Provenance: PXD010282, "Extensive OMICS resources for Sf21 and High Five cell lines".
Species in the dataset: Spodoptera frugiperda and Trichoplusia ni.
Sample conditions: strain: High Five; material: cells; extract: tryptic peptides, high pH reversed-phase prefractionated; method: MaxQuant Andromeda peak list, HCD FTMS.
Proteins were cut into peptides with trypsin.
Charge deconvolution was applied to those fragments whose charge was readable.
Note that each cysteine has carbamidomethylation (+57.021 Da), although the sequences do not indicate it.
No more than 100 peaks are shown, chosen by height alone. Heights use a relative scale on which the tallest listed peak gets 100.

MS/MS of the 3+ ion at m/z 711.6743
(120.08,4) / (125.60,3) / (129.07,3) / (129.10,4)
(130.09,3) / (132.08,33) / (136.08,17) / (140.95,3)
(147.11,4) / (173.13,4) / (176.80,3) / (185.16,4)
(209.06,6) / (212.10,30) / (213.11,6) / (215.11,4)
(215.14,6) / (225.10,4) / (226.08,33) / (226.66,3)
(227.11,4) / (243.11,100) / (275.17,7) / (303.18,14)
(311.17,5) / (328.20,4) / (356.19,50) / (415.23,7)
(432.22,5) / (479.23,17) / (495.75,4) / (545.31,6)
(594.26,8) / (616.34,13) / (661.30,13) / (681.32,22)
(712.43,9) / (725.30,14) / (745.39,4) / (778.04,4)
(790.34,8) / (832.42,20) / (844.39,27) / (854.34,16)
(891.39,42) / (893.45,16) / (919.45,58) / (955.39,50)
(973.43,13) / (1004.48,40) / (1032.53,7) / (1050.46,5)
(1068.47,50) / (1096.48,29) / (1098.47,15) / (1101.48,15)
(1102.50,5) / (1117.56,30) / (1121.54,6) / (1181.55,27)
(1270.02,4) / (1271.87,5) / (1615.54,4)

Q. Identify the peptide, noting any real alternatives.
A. {"HLVSDEYEQLSSEALEAGR": "very strong"}

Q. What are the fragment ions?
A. {"136.08": "imm Y", "215.11": "y2-NH3+", "303.18": "y3+", "432.22": "y4+", "545.31": "y5+", "616.34": "y6+", "681.32": "b6+", "745.39": "y7+", "832.42": "y8+", "844.39": "b7+", "919.45": "y9+", "973.43": "b8+", "1032.53": "y10+", "1101.48": "b9+"}

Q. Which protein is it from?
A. Large ribosomal subunit protein uL16 (LOC118266624, A0A2H1VRE1, Spodoptera frugiperda), residues 51 to 69; number of other genes with the same peptide: 1.